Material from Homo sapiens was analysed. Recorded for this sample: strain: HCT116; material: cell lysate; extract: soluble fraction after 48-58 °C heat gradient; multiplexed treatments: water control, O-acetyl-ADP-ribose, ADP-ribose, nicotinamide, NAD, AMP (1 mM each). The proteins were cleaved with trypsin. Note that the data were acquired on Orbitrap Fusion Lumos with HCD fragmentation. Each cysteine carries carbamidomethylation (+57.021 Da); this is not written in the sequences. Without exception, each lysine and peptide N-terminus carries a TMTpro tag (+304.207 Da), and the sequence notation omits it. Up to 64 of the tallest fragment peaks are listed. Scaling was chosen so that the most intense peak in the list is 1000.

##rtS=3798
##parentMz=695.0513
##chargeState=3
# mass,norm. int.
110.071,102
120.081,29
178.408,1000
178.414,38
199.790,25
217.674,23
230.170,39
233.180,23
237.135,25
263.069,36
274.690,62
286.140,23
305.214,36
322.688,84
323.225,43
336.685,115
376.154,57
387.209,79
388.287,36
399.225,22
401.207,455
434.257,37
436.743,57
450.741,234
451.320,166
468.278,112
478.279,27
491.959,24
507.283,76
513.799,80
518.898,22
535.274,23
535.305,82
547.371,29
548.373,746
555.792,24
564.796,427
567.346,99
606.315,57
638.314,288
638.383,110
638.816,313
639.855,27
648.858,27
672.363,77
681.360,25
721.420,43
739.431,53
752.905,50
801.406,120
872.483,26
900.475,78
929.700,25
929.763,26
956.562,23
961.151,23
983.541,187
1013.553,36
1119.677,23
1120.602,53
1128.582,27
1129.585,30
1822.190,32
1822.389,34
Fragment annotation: y1 451.32 | y2 548.37 | y2 2+ 274.69 | y5 2+ 478.28 | b1 434.26 | b2 535.31 | b3 672.36 | b3 2+ 336.69 | b4 801.41 | b4 2+ 401.21 | b5 900.48 | b5 2+ 450.74 | b6 1013.55 | b6 2+ 507.28 | b7 1128.58 | b7 2+ 564.80 | b8 2+ 638.31 | y7-CH4SO 1119.68 | b7-H2O 2+ 555.79 | a5 872.48 | internal-DM[Oxidation] 263.07 | internal-LDM[Oxidation] 376.15 | immonium H 110.07 | immonium F 120.08 | whole tag 305.21 | b8 2+ M+1 638.82 | b7 M+1 1129.59
Interpretation: ETHEVLDM[Oxidation]LFPK 99%
PTMs: oxidation on M8; Chemical formula: C82[13C]14H153N17[15N]4O27S; Theoretical neutral mass: 2082.1317 Da; Error: +0.2 ppm; Explained intensity: 58%; Bonds covered: 10 of 11; Order not shown by the fragments: L9-F10